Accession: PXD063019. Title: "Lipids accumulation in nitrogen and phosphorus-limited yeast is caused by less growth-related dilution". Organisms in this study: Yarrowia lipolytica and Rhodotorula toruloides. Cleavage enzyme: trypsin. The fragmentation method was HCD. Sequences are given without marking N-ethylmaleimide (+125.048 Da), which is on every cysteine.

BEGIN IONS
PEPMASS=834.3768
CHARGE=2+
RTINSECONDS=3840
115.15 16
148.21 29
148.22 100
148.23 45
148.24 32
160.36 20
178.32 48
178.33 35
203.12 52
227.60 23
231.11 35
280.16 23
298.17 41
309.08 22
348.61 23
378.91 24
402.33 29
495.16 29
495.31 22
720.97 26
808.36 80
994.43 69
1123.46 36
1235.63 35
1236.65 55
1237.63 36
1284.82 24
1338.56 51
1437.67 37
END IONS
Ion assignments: y7 at 808.36, y8 +W at 994.43, y11 +NTE at 1338.56, b2 +MV at 231.11, a2 at 203.12
Candidates, best first:
1. MVVNTEWGAFDNER: highly likely
Chemical formula: C72H106N20O24S
Calculated mass: 1666.7410 Da
Explained intensity: 26%
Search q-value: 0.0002
Precursor neutral mass: 1666.739 Da
Order taken from the database: M1-V2, N4-E6, G8-R14